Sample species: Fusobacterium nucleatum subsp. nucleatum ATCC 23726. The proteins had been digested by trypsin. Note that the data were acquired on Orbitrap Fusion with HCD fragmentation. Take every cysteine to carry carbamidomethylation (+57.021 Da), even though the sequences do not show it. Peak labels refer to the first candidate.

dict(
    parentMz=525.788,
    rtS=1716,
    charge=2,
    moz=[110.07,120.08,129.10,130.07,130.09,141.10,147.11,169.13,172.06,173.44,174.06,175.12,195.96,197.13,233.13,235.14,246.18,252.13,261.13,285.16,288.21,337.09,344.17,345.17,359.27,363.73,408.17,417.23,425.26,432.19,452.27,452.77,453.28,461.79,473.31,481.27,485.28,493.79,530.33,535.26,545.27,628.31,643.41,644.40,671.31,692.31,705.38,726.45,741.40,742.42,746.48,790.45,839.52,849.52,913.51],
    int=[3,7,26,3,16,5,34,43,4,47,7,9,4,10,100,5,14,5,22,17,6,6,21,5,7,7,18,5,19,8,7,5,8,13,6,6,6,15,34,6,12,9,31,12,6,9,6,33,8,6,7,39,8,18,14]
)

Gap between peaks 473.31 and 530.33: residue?
The spacing of 57.02 matches glycine (G), whose residue mass is 57.02.

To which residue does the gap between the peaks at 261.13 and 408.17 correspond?
The gap is 147.04, which matches methionine (M) with oxidation, residue mass 147.04.

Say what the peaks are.
147.11 → y1+ +K
246.18 → y2+ +V
359.27 → y3+ +L
473.31 → y4+ +N
530.33 → y5+ +G
643.41 → y6+ +I
790.45 → y7+ +M[Oxidation]
452.27 → y8++ +I
261.13 → b2+ +M[Oxidation]I
408.17 → b3+ +M[Oxidation]
692.31 → b6+ +IGN
129.10 → y1-H2O+
130.09 → y1-NH3+
726.45 → y7-CH4SO+
197.13 → b2-CH4SO+
344.17 → b3-CH4SO+
628.31 → b6-CH4SO+
233.13 → a2+
493.79 → p-CH4SO++
285.16 → IGN internal
432.19 → M[Oxidation]IGN internal

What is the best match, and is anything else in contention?
M[Oxidation]IM[Oxidation]IGNLVK [0.99]

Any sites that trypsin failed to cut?
None were missed.

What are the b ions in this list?
b2, b3 and b6.

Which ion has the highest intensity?
m/z 233.13 corresponds to a2+, i.e. the first 2 residues (MI), charge 1+, minus CO.